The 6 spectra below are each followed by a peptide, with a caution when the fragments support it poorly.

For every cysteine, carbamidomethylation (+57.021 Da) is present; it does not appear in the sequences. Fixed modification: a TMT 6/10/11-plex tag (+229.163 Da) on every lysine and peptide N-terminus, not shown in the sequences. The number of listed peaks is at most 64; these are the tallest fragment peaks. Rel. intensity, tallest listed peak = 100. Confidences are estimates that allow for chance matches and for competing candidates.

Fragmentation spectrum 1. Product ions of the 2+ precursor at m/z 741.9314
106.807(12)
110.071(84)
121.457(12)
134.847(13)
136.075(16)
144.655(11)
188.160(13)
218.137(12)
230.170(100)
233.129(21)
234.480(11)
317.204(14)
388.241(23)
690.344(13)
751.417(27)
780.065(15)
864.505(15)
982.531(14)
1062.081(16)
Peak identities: {"b1 +S": 317.204, "b2 +A": 388.241, "b5 +LSY": 751.417, "b6 +L": 864.505, "immonium Y": 136.075, "intact tag": 230.170}
Peptide call: SALSYLENK
Confidence: very high
Alternatives: -
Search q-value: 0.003
Species: Homo sapiens
Observed mass: 1481.848 Da

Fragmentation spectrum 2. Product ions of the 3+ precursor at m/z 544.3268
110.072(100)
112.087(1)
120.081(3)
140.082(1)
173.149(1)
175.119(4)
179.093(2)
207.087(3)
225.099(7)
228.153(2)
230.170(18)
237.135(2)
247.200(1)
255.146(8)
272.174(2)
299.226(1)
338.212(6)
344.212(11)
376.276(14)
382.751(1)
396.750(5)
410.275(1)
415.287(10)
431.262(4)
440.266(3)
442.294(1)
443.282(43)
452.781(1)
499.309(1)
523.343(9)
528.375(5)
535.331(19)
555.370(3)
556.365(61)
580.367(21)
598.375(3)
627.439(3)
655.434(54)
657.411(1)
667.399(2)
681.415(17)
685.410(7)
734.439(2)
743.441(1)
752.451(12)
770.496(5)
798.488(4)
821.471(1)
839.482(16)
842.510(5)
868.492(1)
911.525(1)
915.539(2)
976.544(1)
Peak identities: {"y1 +K": 376.276, "y2 +F": 523.343, "y3 +G": 580.367, "y4 +T": 681.415, "y5 +A": 752.451, "y6 +S": 839.482, "y7 +H": 976.544, "b1 +N": 344.212, "b2 +V": 443.282, "b3 +I": 556.365, "b4 +V": 655.434, "b5 2+ +H": 396.750, "b6 2+ +S": 440.266, "y5-H2O": 734.439, "y6-H2O": 821.471, "b6-H2O 2+": 431.262, "a2": 415.287, "a3": 528.375, "a4": 627.439, "HS-H2O internal": 207.087, "HS internal": 225.099, "VH internal": 237.135, "immonium H": 110.072, "immonium F": 120.081, "intact tag": 230.170}
Peptide call: NVIVHSATGFK
Confidence: very high
Alternatives: -
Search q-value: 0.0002
Species: Homo sapiens
Observed mass: 1629.959 Da

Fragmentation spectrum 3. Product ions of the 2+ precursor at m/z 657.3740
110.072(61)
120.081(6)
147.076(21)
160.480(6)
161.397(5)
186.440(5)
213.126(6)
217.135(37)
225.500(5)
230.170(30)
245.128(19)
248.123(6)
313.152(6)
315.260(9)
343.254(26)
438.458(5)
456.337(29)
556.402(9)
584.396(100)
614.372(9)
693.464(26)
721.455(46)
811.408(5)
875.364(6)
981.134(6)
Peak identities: {"y1 +Q": 147.076, "y2 +T": 248.123, "b1 +L": 343.254, "b2 +L": 456.337, "b3 +Q": 584.396, "b4 +H": 721.455, "a1": 315.260, "a3": 556.402, "a4": 693.464, "PF-CO internal": 217.135, "PF internal": 245.128, "immonium H": 110.072, "immonium F": 120.081, "intact tag": 230.170}
Peptide call: LLQHPFTTQ
Confidence: very high
Alternatives: -
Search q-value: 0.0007
Species: Homo sapiens
Observed mass: 1312.733 Da

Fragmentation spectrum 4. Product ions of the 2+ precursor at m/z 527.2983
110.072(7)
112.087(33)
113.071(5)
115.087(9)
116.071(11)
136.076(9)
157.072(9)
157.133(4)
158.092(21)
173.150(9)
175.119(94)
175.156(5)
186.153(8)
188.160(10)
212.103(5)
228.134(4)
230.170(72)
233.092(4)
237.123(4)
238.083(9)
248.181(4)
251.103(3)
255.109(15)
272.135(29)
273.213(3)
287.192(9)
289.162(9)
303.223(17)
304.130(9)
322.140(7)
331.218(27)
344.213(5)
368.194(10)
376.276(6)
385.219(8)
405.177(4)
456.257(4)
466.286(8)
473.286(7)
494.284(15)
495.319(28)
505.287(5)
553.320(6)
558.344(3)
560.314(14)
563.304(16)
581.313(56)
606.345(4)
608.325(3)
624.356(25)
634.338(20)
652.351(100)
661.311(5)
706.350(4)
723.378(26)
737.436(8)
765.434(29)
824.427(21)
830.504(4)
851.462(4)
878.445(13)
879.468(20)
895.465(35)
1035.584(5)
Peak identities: {"y1 +R": 175.119, "y2 +N": 289.162, "y4 +AL": 473.286, "y5 +S": 560.314, "y6 +Y": 723.378, "b1 +T": 331.218, "b2 +Y": 494.284, "b3 +S": 581.313, "b4 +A": 652.351, "b5 +L": 765.434, "y1-NH3": 158.092, "y2-NH3": 272.135, "y3-NH3": 385.219, "y4-NH3": 456.257, "y6-NH3": 706.350, "b3-H2O": 563.304, "b4-H2O": 634.338, "a1": 303.223, "a2": 466.286, "a3": 553.320, "a4": 624.356, "a5": 737.436, "LN internal": 228.134, "YS-H2O internal": 233.092, "YS internal": 251.103, "YSA-H2O internal": 304.130, "YSA internal": 322.140, "immonium R-NH3": 112.087, "immonium Y": 136.076, "intact tag": 230.170}
Peptide call: TYSALNR
Confidence: very high
Alternatives: -
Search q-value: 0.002
Species: Homo sapiens
Observed mass: 1052.582 Da

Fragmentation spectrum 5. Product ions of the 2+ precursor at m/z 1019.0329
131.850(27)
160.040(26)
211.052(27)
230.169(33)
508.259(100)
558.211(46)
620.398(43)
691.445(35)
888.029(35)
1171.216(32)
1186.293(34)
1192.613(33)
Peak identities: {"y3 +PFK": 620.398, "y4 +A": 691.445, "b2 +YD": 508.259, "intact tag": 230.169}
Peptide call: YDPSDEPIAEAPFK
Confidence: low
Alternatives: -
Observed mass: 2036.051 Da

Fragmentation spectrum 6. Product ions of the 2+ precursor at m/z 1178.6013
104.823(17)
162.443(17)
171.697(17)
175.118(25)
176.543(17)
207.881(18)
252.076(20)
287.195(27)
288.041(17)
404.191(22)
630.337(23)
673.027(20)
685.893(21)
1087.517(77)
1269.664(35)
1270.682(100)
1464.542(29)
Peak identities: {"y1 +R": 175.118, "y3 +ND": 404.191, "y12": 1269.664, "b1 +G": 287.195, "b6": 630.337, "b11": 1087.517}
Peptide call: GAGASGGPSTDPLAGLVLSDNDR
Confidence: low
Alternatives: -
Observed mass: 2355.188 Da

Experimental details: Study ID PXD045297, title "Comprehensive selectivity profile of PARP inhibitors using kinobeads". In terms of species, the sample is from Homo sapiens. Digestion protease: trypsin.